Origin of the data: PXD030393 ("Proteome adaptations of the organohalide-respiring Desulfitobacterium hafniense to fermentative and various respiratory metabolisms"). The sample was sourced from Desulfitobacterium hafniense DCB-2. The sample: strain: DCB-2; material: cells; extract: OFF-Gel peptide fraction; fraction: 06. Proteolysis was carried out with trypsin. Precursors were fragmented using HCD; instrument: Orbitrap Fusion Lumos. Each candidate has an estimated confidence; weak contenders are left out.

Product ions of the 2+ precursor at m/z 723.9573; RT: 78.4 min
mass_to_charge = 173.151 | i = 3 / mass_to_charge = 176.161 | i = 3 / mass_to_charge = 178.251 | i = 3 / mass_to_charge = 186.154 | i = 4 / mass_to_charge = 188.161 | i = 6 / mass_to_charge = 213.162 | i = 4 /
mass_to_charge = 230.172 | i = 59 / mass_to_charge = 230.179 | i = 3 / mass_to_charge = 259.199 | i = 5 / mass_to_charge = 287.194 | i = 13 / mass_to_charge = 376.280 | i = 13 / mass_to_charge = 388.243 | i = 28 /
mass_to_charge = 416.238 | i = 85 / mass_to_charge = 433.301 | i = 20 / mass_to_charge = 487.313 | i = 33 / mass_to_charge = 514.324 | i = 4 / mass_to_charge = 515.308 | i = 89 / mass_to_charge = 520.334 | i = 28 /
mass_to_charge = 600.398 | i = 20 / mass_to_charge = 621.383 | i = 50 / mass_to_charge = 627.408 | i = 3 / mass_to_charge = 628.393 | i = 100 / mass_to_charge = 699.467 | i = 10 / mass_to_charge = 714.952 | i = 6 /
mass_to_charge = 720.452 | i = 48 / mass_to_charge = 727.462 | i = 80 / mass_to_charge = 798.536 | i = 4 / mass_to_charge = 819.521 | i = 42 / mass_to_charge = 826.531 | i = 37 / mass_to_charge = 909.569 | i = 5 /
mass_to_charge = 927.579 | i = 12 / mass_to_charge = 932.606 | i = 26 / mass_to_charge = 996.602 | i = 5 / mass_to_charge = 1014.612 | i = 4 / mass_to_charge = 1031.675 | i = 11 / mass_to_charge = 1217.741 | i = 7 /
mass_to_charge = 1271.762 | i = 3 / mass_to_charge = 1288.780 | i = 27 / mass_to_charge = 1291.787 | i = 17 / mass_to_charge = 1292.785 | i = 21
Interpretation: [TMT6plex]-GEVIVVTSGK[TMT6plex], probability 0.99
Molecular formula: C59[13C]8H117N13[15N]2O19; Calculated monoisotopic mass: 1445.8859 Da; Mass error: +9.8 ppm; Intensity explained: 89%; Backbone bonds with an ion: 9 of 9; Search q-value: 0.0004; Protein's organism: Desulfitobacterium hafniense; Observed mass: 1445.900 Da; Residues the ladder does not order: none
Fragment ions: 213.162 (internal VI) | 230.172 (tag ion) | 259.199 (a1) | 287.194 (b1) | 376.280 (y1) | 388.243 (a2) | 416.238 (b2) | 433.301 (y2) | 487.313 (a3) | 515.308 (b3) | 520.334 (y3) | 600.398 (a4) | 621.383 (y4) | 628.393 (b4) | 699.467 (a5) | 714.952 (precursor-18^2) | 720.452 (y5) | 727.462 (b5) | 798.536 (a6) | 819.521 (y6) | 826.531 (b6) | 909.569 (b7-18) | 927.579 (b7) | 932.606 (y7) | 996.602 (b8-18) | 1014.612 (b8) | 1031.675 (y8)